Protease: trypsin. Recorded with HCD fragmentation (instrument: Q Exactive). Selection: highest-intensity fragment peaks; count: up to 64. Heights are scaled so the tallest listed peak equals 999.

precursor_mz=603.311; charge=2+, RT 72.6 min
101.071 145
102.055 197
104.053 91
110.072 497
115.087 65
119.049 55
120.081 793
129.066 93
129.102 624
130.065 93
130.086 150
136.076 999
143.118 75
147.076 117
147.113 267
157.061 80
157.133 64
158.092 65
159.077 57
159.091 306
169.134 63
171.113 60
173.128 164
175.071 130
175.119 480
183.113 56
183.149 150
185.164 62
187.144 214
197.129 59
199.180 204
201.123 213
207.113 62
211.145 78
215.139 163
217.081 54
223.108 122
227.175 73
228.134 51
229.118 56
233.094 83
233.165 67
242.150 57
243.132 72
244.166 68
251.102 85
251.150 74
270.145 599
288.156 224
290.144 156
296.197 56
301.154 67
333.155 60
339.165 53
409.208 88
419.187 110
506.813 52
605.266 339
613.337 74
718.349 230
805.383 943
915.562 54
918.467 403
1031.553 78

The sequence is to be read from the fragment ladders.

The neutral mass is 1204.607 Da for the 2+ precursor at m/z 603.311.

For the y series, read from the C-terminus and start from water plus a proton (19.018):
y1 175.119: +156.101 = R
y2 290.144: +115.025 = D
y3 419.187: +129.043 = E
y4 605.266: +186.079 = W
y5 718.349: +113.083 = L/I
y6 805.383: +87.034 = S
y7 918.467: +113.084 = L/I
y8 1031.553: +113.086 = L/I
Interval from the last y ion to the full peptide (MH+): 174.06 = possibly A + C, or S + S

b-ion series, N-terminus onward, starting at 1.007 (a proton):
b2 175.071: +174.064 = possibly A + C, or S + S
b3 288.156: +113.085 = L/I

These singly charged ions give only part of the sequence: (174.064 Da)LLSLWEDR. Each L may be isoleucine.

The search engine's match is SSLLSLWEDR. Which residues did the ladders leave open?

SS weighs 174.064, for the gap of 174.064.
Whole peptide: calculated 1204.609 Da, measured 1204.607.

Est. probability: 99%
Peaks accounted for:
175.119 → y1+
290.144 → y2+
419.187 → y3+
605.266 → y4+
718.349 → y5+
805.383 → y6+
918.467 → y7+
1031.553 → y8+
175.071 → b2+
288.156 → b3+
158.092 → y1-NH3+
157.061 → b2-H2O+
270.145 → b3-H2O+
147.076 → a2+
102.055 → immonium E
159.091 → immonium W